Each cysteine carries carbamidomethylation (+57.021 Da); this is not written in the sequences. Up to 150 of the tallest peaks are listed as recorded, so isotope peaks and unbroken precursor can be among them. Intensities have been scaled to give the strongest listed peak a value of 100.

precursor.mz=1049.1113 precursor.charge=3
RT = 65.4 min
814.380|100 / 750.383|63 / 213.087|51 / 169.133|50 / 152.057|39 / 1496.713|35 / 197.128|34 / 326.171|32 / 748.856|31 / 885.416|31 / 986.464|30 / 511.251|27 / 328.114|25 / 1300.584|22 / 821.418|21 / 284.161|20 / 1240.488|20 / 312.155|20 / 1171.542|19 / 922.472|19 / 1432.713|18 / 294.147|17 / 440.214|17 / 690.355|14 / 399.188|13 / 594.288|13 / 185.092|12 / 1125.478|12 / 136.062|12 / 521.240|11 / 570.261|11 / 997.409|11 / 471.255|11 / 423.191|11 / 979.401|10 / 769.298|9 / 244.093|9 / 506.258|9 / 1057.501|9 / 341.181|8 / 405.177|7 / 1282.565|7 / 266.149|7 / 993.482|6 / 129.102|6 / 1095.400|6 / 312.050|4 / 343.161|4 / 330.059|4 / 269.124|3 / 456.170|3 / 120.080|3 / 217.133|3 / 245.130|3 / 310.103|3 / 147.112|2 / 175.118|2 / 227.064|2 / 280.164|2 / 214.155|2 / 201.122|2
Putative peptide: SPVDES(ph)GDEVQDPDVPVENATAPFFEM(ox)K - 0.99
Mods: phosphorylation on S6 and oxidation on M27 | Monoisotopic mass: 3144.3159 Da | Share of listed intensity explained: 87% | Cleavages seen: 14 of 27 | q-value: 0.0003 | Observed mass: 3144.312 Da | Order not fixed by the main ion series: S1-P2, E5-V15, P16-V17, P23-F24
Assignments: Imm-F = 120.080, y_1-H2O = 129.102, y_1 = 147.112, internal PV-CO = 169.133, b_2 = 185.092, internal PV = 197.128, internal DP = 213.087, internal PF-CO = 217.133, internal QD = 244.093, internal PF = 245.130, b_3-H2O = 266.149, b_3 = 284.161, y_2 = 294.147, internal PVD = 312.155, internal PVE = 326.171, internal DPD = 328.114, internal ATAP = 341.181, internal VQD = 343.161, b_4 = 399.188, y_3-H2O = 405.177, y_3 = 423.191, internal VQDP = 440.214, internal QDPD = 456.170, y_4-CH4SO = 506.258, internal PVENA = 511.251, internal PFFE = 521.240, y_4 = 570.261, y_13^2+ = 748.856, y_6-CH4SO = 750.383, b_8-H3PO4 = 769.298, y_6 = 814.380, y_7-CH4SO = 821.418, y_7 = 885.416, y_8-CH4SO = 922.472, y_8 = 986.464, b_10-H3PO4 = 997.409, y_9 = 1057.501, b_11-H3PO4 = 1125.478, y_10 = 1171.542, b_12-H3PO4 = 1240.488, y_11-H2O = 1282.565, y_11 = 1300.584, y_13-CH4SO = 1432.713, y_13 = 1496.713

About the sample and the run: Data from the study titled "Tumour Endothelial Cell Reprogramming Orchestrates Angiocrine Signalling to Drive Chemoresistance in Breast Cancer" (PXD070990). Sample origin: Mus musculus. Recorded for this sample: strain: MMTV-PyMT tumour-derived cancer cells; material: cultured tumour epithelial cells; time: 2 days; extract: phosphopeptides (TiO2 enrichment). The protease used was trypsin. The mass spectrometer used for acquisition was Q Exactive.